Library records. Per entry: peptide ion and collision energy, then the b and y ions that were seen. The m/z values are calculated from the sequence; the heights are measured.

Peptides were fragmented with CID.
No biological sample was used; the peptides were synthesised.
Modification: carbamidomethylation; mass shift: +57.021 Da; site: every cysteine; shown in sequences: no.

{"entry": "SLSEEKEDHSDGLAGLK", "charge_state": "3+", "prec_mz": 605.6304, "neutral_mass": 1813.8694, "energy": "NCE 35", "masses": [201.12,288.16,317.22,380.71,388.26,417.20,449.24,459.71,501.34,506.76,528.24,546.24,558.36,571.75,629.27,635.33,657.78,673.39,674.34,699.85,714.32,749.84,760.42,764.37,778.35,803.38,807.88,834.89,864.43,897.48,918.41,1012.51], "heights": [4,2,2,1,3,1,8,2,2,15,13,3,10,11,7,8,1,7,4,12,3,3,12,13,9,6,100,10,2,3,3,3], "assignment": ["b2","b3","y3","y8++","y4","b4","y9++","b8++","y5","y10++","b9++","b5","y6","b10++","b11++","y12++","b12++","y7","b6","y13++","b13++","b14++","y8","y14++","b15++","b7","y15++","b16++","y16++","y9","b8","y10"]}

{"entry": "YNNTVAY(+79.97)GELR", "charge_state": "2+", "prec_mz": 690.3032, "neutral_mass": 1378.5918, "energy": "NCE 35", "masses": [278.11,288.20,392.16,417.25,474.27,493.20,551.75,592.27,608.77,663.31,717.30,788.33,887.40,906.34,988.45,1092.40,1102.49,1205.49], "heights": [8,6,4,1,14,12,4,22,2,3,22,100,39,5,14,4,16,2], "assignment": ["b2","y2","b3","y3","y4","b4","y9++","b5","y10++","b6","y5","y6","y7","b7","y8","b9","y9","b10"]}

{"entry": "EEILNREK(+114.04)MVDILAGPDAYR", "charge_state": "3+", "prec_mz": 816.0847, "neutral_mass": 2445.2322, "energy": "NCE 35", "masses": [259.09,338.18,339.66,372.18,409.22,442.73,485.26,524.25,545.78,563.80,595.31,599.30,621.30,629.32,660.83,678.32,736.36,749.36,755.40,781.90,792.91,846.42,849.45,862.44,884.45,884.97,913.48,924.48,962.00,975.53,981.50,1019.52,1038.04,1055.04,1090.55,1094.58,1126.59,1136.57,1159.10,1189.62,1257.63,1320.66,1356.69], "heights": [2,1,1,4,5,2,4,1,1,2,1,3,31,5,2,91,11,54,8,6,27,2,14,26,5,100,15,3,1,8,4,2,5,2,11,5,3,4,1,3,2,1,2], "assignment": ["b2","y2","y6++","b3","y3","b7++","b4","y4","y10++","b8++","y11++","b5","y5","b9++","y12++","y6","b11++","y7","b6","y13++","b12++","y14++","b13++","y8","b7","b14++","b15++","y15++","b16++","y9","y16++","b17++","y17++","b18++","y10","y18++","b8","b19++","y19++","y11","b9","y12","b10"]}

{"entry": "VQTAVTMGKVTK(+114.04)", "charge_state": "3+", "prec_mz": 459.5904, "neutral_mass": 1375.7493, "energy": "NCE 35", "masses": [228.13,261.16,295.19,323.70,329.18,362.20,389.22,400.22,439.74,489.28,499.29,508.28,524.79,558.81,575.32,589.37,600.34,639.35,646.39,731.38,777.43,788.40,878.48,916.49,977.54], "heights": [32,26,1,4,7,14,15,4,18,10,13,6,11,14,100,5,9,12,36,1,11,4,10,1,1], "assignment": ["b2","y1","y4++","y5++","b3","y2","y6++","b4","y7++","y8++","b5","b10++","y9++","b11++","y10++","y4","b6","y11++","y5","b7","y6","b8","y7","b9","y8"]}

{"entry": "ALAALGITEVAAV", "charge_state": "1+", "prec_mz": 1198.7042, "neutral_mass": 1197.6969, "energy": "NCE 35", "masses": [497.31,610.39,711.44,759.42,840.48,939.55,1010.59,1014.58,1081.63], "heights": [1,6,2,1,14,57,67,1,100], "assignment": ["b6","b7","b8","y8","b9","b10","b11","y11","b12"]}